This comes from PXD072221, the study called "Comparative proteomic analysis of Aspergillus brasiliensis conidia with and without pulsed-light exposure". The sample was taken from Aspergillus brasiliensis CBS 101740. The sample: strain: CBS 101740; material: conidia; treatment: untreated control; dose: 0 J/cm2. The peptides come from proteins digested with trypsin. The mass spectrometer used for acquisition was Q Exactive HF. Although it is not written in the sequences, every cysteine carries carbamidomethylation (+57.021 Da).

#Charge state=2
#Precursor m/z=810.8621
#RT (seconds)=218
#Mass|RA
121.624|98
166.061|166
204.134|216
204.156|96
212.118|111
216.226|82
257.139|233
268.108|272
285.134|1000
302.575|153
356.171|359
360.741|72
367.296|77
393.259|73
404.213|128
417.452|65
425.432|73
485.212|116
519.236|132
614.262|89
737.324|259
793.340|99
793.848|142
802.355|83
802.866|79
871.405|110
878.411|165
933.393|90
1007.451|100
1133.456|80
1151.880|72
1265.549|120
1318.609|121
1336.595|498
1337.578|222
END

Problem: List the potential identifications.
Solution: FHAEEEGSSKDAEGK
P(correct): 0.99

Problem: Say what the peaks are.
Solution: y2 (204.134), a2 (257.139), b2 (285.134), b3 (356.171), y4 (404.213), b4 (485.212), y5 (519.236), b5 (614.262), y14++ (737.324), p-NH3++ (802.355), y9 (878.411), y10 (1007.451), y12 (1265.549), y13 (1336.595)